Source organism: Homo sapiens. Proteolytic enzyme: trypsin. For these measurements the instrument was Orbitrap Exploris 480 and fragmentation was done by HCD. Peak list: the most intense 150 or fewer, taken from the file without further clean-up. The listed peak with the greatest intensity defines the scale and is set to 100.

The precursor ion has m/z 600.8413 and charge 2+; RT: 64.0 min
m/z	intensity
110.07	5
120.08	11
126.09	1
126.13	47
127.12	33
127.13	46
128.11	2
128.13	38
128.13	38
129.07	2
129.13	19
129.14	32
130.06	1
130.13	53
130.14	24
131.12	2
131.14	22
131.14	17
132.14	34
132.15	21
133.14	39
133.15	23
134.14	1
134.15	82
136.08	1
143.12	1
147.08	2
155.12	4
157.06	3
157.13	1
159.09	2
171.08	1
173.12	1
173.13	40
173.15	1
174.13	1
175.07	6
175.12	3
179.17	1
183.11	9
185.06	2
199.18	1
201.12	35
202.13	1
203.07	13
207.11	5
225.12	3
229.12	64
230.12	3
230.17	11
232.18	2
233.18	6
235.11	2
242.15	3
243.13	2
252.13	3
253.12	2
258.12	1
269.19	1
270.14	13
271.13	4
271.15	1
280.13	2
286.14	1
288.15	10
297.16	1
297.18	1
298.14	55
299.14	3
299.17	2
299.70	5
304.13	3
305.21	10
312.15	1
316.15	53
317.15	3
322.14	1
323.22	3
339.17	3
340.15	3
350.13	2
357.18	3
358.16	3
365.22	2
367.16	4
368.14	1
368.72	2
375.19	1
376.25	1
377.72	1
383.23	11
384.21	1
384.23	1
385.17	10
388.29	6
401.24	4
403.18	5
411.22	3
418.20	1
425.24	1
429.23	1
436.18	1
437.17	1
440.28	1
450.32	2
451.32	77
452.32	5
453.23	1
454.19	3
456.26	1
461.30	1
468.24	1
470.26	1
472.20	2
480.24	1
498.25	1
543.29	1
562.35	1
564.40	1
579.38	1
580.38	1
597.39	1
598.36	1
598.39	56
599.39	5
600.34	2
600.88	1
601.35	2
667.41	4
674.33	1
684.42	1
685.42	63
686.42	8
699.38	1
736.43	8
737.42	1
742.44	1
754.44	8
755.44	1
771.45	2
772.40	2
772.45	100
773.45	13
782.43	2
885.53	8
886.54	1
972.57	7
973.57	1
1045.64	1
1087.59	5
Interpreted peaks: {"451.32": "y1", "598.39": "y2", "685.42": "y3", "772.45": "y4", "885.53": "y5", "972.57": "y6", "1087.59": "y7", "229.12": "b2", "316.15": "b3", "429.23": "b4", "580.38": "y2-H2O", "667.41": "y3-H2O", "754.44": "y4-H2O", "377.72": "y4-H2O 2+", "298.14": "b3-H2O", "411.22": "b4-H2O", "498.25": "b5-H2O", "201.12": "a2", "288.15": "a3", "401.24": "a4", "147.08": "internal-SS-CO", "157.06": "internal-SS-H2O", "175.07": "internal-SS", "185.06": "internal-DS-H2O", "203.07": "internal-DS", "207.11": "internal-SF-CO", "235.11": "internal-SF", "304.13": "internal-SSF-H2O", "322.14": "internal-SSF", "375.19": "internal-SLSS", "403.18": "internal-DSLS", "120.08": "imm. F", "305.21": "whole tag", "126.13": "reporter ion", "127.12": "reporter ion", "127.13": "reporter ion", "128.13": "reporter ion", "128.13": "reporter ion", "129.13": "reporter ion", "129.14": "reporter ion", "130.13": "reporter ion", "130.14": "reporter ion", "131.14": "reporter ion", "131.14": "reporter ion", "132.14": "reporter ion", "132.15": "reporter ion", "133.14": "reporter ion", "133.15": "reporter ion", "134.14": "reporter ion", "134.15": "reporter ion", "202.13": "a2 isotope", "230.12": "b2 isotope", "299.14": "b3-H2O isotope", "317.15": "b3 isotope", "452.32": "y1 isotope", "599.39": "y2 isotope", "686.42": "y3 isotope", "755.44": "y4-H2O isotope", "773.45": "y4 isotope", "886.54": "y5 isotope", "973.57": "y6 isotope"}
ID: IDSLSSFK(+304.21), high
Modified residues: a TMTpro tag on K8 | Elemental formula: C48[13C]7H90N10[15N]2O17 | Mass error: -3.5 ppm | Explained intensity: 83% | Backbone bonds with an ion: 7 of 7 | Protein: Collagen alpha-2(VI) chain (COL6A2, P12110) | Position in protein: 681-688 | Protein's organism: Homo sapiens | Precursor neutral mass: 1199.668 Da | Order not fixed by the main ion series: none